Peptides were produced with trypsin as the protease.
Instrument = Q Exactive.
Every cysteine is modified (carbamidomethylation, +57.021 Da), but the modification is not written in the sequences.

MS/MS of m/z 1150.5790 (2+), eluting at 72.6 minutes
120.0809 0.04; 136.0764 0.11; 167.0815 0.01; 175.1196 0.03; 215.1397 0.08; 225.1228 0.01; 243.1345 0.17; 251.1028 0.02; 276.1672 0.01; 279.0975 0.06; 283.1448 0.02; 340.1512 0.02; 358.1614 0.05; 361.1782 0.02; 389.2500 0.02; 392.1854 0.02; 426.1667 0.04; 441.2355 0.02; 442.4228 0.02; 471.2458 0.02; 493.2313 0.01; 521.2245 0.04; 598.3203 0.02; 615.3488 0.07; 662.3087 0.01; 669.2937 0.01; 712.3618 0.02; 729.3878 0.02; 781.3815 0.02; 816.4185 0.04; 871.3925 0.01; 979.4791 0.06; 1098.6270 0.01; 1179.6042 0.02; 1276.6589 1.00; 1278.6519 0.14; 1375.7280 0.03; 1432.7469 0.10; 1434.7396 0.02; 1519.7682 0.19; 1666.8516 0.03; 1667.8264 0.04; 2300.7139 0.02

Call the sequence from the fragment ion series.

Precursor record: m/z 1150.5790 | charge 2+ | neutral mass 2299.143 Da.

y ladder from the C-terminus, baseline water + proton = 19.018:
y1 175.1196: +156.1018 = R
y2 276.1672: +101.0476 = T
y3 389.2500: +113.0828 = L/I
y5 615.3488: +226.0988 = a gap consistent with E + P
y6 729.3878: +114.0390 = N
y7 816.4185: +87.0307 = S
y8 979.4791: +163.0606 = Y
y10 1179.6042: +200.1251 = a gap consistent with L/I + S, or T + V
y11 1276.6589: +97.0547 = P
y12 1375.7280: +99.0691 = V
y13 1432.7469: +57.0189 = G
y14 1519.7682: +87.0213 = S
y15 1666.8516: +147.0834 = F
MH+ minus the last y ion: 633.30 = a gap that this step does not resolve

b series from the N-terminal end, starting value H+ (1.007):
b2 243.1345: +242.1272 = a gap consistent with E + L/I, or K + N
b4 471.2458: +228.1113 = a gap consistent with D + L/I, or E + V, or M + P
b6 781.3815: +310.1357 = a gap consistent with F + Y

b 471.2458 plus y 1666.8516 differs from the neutral mass plus two protons by 163.06 = Y

Partial sequence: [242.1272][228.1113]YFSGVP[200.1251]YSN[226.0988]LTR. I and L are not distinguished.

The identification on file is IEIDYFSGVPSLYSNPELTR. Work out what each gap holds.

- IE: calculated 242.127, observed 242.1272
- ID: calculated 228.111, observed 228.1113
- SL: calculated 200.116, observed 200.1251
- PE: calculated 226.095, observed 226.0988
The peptide's calculated mass is 2299.137 Da.

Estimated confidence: 0.95
Runners-up: IEDIYFSGVPSLYSNPELTR, probability 0.05
Ions assigned, assuming the first: 175.1196 is y1; 276.1672 is y2; 389.2500 is y3; 615.3488 is y5; 729.3878 is y6; 816.4185 is y7; 979.4791 is y8; 1179.6042 is y10; 1276.6589 is y11; 1375.7280 is y12; 1432.7469 is y13; 1519.7682 is y14; 1666.8516 is y15; 243.1345 is b2; 471.2458 is b4; 781.3815 is b6; 598.3203 is y5-NH3; 712.3618 is y6-NH3; 225.1228 is b2-H2O; 215.1397 is a2; 251.1028 is internal YS; 279.0975 is internal DY; 340.1512 is internal EID-H2O; 358.1614 is internal EID; 392.1854 is internal IDY; 426.1667 is internal DYF; 441.2355 is internal PELT; 521.2245 is internal EIDY; 120.0809 is F immonium; 136.0764 is Y immonium